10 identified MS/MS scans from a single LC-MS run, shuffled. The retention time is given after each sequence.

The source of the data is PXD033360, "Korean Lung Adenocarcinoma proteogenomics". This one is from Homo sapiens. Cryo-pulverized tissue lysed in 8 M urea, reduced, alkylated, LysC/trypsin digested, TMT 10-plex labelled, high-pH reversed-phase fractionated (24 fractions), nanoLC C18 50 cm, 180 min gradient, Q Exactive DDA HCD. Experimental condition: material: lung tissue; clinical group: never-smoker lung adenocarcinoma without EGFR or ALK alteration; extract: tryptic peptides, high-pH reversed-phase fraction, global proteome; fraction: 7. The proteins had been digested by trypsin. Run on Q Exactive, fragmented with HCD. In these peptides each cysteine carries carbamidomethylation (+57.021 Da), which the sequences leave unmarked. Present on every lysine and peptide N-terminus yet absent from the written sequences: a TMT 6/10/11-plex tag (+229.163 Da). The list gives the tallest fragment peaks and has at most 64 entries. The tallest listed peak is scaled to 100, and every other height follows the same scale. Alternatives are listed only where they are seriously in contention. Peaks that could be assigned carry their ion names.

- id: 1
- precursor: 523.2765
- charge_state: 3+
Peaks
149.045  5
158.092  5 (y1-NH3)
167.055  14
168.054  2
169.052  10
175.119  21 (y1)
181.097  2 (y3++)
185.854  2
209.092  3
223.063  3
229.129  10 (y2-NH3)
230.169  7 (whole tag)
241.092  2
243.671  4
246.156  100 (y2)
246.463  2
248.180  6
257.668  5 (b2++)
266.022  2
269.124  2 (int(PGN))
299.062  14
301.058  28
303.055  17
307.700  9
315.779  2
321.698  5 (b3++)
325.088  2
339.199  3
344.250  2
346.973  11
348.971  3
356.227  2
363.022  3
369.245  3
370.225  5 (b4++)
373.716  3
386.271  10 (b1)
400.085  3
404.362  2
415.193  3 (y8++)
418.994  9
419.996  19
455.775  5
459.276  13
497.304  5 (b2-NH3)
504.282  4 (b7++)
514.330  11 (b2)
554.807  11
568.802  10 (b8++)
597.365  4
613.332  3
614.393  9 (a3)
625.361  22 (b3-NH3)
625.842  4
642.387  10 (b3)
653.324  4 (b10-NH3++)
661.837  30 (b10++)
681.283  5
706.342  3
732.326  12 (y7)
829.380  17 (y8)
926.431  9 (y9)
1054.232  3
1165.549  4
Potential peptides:
- RQQPPGNEADAR, 99%
Eluted at 62.1 min

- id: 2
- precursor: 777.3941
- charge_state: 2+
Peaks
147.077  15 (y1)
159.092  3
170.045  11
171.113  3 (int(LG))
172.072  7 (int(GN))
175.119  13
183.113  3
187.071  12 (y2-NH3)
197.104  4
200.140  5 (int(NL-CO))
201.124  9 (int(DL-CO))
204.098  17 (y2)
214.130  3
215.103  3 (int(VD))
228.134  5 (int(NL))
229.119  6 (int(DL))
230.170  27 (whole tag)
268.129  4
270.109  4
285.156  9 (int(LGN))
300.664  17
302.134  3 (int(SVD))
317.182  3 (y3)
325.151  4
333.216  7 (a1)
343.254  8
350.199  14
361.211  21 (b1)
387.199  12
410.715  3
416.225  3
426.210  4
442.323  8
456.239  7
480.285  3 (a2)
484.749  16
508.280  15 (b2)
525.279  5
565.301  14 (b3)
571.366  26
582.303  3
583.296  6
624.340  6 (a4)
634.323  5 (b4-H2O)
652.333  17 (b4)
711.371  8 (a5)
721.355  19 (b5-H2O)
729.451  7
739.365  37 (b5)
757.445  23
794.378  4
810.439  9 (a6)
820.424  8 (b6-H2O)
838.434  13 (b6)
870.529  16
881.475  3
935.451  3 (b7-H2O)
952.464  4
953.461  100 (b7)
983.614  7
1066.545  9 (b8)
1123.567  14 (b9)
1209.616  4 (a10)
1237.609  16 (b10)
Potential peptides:
- MFGSSVDLGNLGQ, 99%
Eluted at 172.1 min

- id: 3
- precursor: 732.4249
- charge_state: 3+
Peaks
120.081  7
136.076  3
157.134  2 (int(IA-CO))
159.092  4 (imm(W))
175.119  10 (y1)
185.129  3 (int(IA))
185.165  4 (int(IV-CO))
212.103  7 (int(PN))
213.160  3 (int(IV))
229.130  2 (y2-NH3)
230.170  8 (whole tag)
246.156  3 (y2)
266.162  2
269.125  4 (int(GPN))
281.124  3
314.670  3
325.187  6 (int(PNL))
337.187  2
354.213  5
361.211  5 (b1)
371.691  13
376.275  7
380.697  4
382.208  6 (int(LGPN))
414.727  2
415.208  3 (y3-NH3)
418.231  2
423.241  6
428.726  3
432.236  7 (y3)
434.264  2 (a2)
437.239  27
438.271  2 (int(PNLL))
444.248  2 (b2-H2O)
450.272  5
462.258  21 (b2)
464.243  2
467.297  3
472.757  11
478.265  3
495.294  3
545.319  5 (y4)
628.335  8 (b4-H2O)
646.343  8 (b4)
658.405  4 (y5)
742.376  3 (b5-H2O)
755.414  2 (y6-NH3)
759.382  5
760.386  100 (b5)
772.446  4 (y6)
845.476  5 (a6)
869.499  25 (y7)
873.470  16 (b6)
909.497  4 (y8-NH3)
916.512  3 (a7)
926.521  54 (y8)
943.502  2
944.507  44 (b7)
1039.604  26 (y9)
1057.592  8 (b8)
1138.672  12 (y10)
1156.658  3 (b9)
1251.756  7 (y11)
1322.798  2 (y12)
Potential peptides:
- MTPSNIAIVLGPNLLWAR, 99%
Eluted at 179.7 min

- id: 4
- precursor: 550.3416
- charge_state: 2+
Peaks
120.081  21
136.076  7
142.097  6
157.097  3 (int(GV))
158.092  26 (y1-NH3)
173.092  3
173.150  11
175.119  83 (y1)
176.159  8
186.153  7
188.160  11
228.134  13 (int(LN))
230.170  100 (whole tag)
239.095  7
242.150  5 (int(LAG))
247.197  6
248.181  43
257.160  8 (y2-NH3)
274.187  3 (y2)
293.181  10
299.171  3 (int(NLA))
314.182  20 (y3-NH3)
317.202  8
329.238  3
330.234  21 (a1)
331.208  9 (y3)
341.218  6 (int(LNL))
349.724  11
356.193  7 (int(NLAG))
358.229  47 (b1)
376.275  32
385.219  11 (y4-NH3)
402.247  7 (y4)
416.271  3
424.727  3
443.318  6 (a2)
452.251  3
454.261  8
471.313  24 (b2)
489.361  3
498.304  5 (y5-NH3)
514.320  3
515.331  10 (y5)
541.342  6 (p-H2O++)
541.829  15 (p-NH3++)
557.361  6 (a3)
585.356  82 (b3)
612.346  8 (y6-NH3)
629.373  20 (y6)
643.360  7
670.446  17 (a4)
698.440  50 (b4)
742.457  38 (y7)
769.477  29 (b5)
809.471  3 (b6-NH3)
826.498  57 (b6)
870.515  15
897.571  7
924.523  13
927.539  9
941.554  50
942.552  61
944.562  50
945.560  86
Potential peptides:
- QLNLAGVR, 99%
Eluted at 122.2 min

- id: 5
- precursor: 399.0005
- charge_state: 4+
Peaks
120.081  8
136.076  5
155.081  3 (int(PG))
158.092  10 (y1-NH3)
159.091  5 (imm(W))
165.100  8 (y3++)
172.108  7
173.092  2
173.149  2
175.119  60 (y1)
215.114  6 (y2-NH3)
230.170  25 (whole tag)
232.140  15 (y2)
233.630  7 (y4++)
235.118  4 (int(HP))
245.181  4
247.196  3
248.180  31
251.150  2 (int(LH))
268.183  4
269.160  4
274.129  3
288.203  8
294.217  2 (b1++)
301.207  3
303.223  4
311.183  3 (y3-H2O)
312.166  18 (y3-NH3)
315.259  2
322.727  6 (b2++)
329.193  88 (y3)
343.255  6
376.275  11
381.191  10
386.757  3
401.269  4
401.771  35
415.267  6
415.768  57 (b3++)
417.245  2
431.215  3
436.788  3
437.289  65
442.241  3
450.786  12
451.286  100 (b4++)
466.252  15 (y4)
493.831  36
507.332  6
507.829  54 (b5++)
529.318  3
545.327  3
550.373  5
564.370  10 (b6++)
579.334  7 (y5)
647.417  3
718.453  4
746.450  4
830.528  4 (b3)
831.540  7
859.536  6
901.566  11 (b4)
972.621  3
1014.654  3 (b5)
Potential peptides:
- KGWALLHPGR, 99%
Eluted at 115.5 min

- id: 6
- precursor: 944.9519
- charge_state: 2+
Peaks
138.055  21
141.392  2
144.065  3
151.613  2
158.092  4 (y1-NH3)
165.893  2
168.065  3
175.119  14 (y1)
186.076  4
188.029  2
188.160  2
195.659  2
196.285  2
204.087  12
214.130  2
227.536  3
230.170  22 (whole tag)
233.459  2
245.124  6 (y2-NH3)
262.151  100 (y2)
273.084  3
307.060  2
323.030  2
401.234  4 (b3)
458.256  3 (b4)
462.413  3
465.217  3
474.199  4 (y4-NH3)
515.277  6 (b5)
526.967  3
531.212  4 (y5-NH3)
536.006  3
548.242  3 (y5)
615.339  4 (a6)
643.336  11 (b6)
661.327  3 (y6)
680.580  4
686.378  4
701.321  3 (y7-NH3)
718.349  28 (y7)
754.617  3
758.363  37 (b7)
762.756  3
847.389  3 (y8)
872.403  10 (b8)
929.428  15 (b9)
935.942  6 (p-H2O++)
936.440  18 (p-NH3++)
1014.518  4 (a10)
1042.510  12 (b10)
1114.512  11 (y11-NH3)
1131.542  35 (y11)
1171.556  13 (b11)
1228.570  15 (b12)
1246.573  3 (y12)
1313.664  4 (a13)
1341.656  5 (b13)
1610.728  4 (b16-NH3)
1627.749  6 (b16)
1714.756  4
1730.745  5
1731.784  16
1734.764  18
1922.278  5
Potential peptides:
- GGGGGQDNGLEGLGNDSR, 99%
Eluted at 107.6 min

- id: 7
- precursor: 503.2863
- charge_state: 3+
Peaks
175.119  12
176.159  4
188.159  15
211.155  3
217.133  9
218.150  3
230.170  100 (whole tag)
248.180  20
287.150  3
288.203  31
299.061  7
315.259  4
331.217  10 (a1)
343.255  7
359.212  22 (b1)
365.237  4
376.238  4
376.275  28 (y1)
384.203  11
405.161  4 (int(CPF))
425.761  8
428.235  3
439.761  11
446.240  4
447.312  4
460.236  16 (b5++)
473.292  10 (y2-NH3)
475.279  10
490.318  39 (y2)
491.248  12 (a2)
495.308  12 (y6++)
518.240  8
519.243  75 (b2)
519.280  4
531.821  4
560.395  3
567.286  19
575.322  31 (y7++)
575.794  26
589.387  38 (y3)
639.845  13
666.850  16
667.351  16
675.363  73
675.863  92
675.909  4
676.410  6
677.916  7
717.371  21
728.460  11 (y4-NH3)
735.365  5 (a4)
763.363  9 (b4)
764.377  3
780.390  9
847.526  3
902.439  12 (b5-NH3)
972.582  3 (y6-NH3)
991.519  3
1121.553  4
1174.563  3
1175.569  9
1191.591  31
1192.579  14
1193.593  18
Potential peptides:
- ECPFRVNK, 99%
Eluted at 108.2 min

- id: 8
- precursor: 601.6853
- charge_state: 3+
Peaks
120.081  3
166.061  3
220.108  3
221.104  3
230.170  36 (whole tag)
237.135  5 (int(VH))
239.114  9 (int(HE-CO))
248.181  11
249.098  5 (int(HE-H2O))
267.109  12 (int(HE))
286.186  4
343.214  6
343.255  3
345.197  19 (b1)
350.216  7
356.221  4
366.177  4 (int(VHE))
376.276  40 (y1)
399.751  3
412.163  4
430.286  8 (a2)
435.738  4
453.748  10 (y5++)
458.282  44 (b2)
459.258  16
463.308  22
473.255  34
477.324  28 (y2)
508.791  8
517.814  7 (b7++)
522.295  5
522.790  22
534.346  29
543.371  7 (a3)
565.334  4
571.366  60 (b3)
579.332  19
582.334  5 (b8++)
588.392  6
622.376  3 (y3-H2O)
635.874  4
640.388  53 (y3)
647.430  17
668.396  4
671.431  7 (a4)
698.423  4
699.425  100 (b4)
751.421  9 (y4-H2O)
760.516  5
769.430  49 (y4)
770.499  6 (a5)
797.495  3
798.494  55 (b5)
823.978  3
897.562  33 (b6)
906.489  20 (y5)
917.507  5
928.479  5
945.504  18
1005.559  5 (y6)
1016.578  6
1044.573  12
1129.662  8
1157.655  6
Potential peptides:
- DLIQVVHEYTK, 99%
Probably mixed in: VRAEMEVLLASK (3+), giving 463.308 (y2), 534.346 (y3), 647.430 (y4), 760.516 (y5), 945.504 (b6), 1044.573 (b7), 1157.655 (b8)
Eluted at 153.2 min

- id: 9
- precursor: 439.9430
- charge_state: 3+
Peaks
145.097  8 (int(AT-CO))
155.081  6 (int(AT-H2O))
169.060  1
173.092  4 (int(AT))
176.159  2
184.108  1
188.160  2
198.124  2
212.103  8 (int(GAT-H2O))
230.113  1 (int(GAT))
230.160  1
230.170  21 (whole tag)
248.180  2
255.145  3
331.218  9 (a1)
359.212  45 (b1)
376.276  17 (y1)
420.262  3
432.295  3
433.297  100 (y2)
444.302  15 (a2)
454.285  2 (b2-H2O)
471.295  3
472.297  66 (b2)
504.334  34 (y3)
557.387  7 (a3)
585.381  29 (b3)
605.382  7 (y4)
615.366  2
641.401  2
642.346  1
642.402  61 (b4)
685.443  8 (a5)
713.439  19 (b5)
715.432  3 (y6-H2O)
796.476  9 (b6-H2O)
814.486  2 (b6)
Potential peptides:
- ELIGATAGK, 99%
Eluted at 122.7 min

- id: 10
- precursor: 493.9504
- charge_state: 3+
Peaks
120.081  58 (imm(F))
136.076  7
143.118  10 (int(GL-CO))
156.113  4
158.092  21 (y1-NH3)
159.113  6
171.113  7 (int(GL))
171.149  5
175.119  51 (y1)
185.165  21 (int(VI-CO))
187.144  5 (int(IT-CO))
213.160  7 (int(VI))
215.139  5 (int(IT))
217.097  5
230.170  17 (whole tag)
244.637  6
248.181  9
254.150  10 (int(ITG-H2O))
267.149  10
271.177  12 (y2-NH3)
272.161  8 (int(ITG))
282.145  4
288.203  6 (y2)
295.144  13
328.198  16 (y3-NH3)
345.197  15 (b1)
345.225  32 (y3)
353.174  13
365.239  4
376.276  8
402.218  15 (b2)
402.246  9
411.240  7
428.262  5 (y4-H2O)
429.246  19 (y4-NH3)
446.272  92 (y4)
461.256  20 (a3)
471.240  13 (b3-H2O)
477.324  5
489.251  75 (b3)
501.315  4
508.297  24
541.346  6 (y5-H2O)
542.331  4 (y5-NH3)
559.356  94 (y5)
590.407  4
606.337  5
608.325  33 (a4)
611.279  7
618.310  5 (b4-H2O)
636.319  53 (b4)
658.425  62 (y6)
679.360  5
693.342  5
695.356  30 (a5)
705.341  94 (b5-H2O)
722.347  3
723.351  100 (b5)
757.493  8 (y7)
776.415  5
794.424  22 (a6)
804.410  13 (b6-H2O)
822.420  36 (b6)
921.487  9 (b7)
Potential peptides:
- DGSFSVVITGLR, 99%
Eluted at 159.0 min